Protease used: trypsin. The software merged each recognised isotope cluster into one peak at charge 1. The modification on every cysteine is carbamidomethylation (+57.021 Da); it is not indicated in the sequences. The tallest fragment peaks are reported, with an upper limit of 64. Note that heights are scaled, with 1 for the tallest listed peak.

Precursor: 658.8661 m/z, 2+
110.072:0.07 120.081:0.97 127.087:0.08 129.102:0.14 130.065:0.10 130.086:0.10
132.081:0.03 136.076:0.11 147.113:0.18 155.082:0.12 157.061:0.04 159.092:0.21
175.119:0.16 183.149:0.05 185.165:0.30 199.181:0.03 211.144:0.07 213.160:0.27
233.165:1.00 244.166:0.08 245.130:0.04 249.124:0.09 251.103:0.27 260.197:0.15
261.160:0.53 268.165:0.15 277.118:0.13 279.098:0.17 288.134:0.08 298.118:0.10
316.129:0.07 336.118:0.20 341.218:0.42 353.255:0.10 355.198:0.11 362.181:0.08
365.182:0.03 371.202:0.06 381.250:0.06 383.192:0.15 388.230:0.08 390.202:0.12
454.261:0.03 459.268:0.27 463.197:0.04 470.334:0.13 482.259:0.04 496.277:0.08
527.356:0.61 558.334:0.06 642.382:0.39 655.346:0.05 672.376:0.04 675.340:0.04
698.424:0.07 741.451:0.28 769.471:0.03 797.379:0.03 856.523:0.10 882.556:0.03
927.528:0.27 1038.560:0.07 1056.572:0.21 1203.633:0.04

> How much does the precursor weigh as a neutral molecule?
M = (m/z − 1.00728) × 2 = 1315.718 Da.

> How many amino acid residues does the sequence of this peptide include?
The peptide has 11 residues.

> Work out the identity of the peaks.
  147.113 y1
  260.197 y2
  470.334 y4
  527.356 y5
  642.382 y6
  741.451 y7
  927.528 y8
  1056.572 y9
  1203.633 y10
  261.160 b2
  390.202 b3
  129.102 y1-H2O
  130.086 y1-NH3
  1038.560 y9-H2O
  233.165 a2
  127.087 int. GP-CO
  155.082 int. GP
  183.149 int. PL-CO
  211.144 int. PL
  249.124 int. FE-CO
  268.165 int. GPL
  277.118 int. FE
  288.134 int. EW-CO
  298.118 int. EW-H2O
  316.129 int. EW
  381.250 int. GPLI
  383.192 int. DGPL
  463.197 int. FEW
  120.081 immonium F
  159.092 immonium W

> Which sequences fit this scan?
LFEWVDGPLIK, high